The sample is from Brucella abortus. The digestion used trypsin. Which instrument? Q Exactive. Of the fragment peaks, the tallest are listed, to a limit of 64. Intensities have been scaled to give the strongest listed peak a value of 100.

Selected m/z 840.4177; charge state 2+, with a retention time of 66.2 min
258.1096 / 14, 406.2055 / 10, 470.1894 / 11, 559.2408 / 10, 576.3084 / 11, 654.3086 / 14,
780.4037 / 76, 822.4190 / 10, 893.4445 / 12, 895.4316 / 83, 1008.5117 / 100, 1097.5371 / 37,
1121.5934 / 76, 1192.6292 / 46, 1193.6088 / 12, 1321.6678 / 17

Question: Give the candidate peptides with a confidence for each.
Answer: ADATEALIDGFGLSSGR, probability 0.99

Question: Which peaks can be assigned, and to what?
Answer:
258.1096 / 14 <b(3)>, 406.2055 / 10 <y(4)>, 470.1894 / 11 <b(5)-H2O>, 559.2408 / 10 <b(6)>, 576.3084 / 11 <y(6)>, 654.3086 / 14 <b(7)-H2O>,
780.4037 / 76 <y(8)>, 822.4190 / 10 <unknown>, 893.4445 / 12 <unknown>, 895.4316 / 83 <y(9)>, 1008.5117 / 100 <y(10)>, 1097.5371 / 37 <unknown>,
1121.5934 / 76 <y(11)>, 1192.6292 / 46 <y(12)>, 1193.6088 / 12 <unknown>, 1321.6678 / 17 <y(13)>

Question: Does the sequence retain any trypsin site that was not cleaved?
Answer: Zero missed sites.

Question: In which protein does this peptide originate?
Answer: DNA primase (dnaG, Q57C31), residues 634 to 650.

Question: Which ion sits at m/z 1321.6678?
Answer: m/z 1321.6678 is labelled y(13), which refers to the last 13 residues (EALIDGFGLSSGR), charge 1+.

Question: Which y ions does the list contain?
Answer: y4, y6, y8, y9, y10, y11, y12 and y13.